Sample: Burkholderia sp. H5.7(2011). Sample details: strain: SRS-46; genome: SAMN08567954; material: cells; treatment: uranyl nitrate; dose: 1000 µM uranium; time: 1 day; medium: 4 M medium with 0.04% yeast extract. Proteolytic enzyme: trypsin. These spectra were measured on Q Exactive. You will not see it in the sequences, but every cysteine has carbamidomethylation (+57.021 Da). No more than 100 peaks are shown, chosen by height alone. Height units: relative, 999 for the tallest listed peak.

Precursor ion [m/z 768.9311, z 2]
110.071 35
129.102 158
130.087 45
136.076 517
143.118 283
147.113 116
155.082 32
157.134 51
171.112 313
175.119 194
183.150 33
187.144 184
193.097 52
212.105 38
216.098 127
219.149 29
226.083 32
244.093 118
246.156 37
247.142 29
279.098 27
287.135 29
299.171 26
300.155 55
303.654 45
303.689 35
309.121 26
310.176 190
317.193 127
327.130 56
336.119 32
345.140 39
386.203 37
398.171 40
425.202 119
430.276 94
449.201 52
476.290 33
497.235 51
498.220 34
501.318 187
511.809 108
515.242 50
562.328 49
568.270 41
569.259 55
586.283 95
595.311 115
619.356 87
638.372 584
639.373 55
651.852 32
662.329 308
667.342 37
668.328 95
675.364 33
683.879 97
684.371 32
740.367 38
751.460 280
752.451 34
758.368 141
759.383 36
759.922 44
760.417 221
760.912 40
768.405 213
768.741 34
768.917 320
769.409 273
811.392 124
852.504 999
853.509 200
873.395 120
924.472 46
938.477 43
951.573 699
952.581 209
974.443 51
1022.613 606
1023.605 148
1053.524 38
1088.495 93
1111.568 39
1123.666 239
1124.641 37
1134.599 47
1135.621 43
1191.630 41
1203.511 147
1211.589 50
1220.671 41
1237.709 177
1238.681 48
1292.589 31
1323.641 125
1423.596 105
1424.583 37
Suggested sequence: GLENTAVTIHALAAR
Estimated confidence: confident
Lower-ranked matches: none close
PTMs: none
Chemical formula: C66H113N21O21
Calculated mass: 1535.8420 Da
Mass error: +3.7 ppm
Bond coverage: 13 of 14
Measured neutral mass: 1535.848 Da
Ion assignments: 175.119 y1 +R | 246.156 y2 +A | 317.193 y3 +A | 430.276 y4 +L | 501.318 y5 +A | 638.372 y6 +H | 751.460 y7 +I | 852.504 y8 +T | 951.573 y9 +V | 476.290 y9^2+ | 1022.613 y10 +A | 511.809 y10^2+ | 1123.666 y11 +T | 562.328 y11^2+ | 1237.709 y12 +N | 619.356 y12^2+ | 683.879 y13^2+ +E | 171.112 b2 +GL | 300.155 b3 +E | 515.242 b5 +NT | 586.283 b6 +A | 1220.671 b12 | 675.364 y13-17^2+ | 497.235 b5-18 | 498.220 b5-17 | 568.270 b6-18 | 569.259 b6-17 | 667.342 b7-18 | 668.328 b7-17 | 143.118 a2 | 759.922 precursor-18^2+ | 760.417 precursor-17^2+ | 216.098 int. NT | 226.083 int. EN-18 | 244.093 int. EN | 287.135 int. NTA | 327.130 int. ENT-18 | 345.140 int. ENT | 386.203 int. NTAV | 110.071 Imm-H | 639.373 y6 M+1 | 760.912 precursor-17^2+ M+1 | 853.509 y8 M+1 | 952.581 y9 M+1